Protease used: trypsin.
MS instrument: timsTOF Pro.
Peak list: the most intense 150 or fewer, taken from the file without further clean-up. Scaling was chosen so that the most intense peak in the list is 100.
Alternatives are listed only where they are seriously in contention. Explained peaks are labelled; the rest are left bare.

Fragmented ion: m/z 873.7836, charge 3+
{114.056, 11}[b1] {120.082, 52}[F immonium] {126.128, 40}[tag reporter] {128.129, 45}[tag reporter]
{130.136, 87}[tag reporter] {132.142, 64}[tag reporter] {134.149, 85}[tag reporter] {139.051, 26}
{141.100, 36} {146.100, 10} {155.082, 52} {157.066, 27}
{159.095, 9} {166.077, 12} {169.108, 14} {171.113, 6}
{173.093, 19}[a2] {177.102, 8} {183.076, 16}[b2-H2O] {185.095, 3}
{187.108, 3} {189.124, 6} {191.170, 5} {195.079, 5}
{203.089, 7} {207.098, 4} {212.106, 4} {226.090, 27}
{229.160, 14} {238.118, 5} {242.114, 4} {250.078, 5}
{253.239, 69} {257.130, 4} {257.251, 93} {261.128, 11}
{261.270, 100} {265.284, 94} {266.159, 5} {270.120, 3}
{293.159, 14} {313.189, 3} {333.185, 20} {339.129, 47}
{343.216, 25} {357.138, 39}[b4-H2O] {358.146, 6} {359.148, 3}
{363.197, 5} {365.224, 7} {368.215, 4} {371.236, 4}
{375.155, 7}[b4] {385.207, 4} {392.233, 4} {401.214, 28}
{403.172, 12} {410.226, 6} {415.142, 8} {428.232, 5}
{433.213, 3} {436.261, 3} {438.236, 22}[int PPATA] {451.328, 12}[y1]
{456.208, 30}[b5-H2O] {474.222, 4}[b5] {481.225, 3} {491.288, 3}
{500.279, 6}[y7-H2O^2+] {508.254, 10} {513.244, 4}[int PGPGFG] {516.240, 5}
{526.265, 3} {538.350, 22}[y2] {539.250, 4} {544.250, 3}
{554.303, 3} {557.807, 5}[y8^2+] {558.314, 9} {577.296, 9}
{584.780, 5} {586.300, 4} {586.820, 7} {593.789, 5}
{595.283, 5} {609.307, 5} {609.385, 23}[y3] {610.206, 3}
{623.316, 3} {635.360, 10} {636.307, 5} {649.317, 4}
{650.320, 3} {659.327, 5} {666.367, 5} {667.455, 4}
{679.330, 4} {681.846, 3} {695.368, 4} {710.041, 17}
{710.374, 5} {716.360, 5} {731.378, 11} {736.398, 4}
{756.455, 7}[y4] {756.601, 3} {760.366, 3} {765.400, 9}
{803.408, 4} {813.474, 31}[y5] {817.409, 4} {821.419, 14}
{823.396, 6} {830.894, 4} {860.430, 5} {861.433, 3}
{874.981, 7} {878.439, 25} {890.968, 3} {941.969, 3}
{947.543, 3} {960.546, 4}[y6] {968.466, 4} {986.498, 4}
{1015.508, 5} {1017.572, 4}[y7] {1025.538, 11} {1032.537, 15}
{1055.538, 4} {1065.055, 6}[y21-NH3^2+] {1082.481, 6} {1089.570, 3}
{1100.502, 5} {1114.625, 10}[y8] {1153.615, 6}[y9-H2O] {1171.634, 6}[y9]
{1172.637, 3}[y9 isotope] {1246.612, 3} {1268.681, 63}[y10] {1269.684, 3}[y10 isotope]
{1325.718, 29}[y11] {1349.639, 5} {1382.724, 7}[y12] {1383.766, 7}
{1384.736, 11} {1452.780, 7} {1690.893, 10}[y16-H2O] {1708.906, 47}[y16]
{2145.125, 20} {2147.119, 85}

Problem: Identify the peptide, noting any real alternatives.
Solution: [Acetyl]-ASSSVPPATAPSAAGGPGPGFGFASK[TMTpro] [0.99]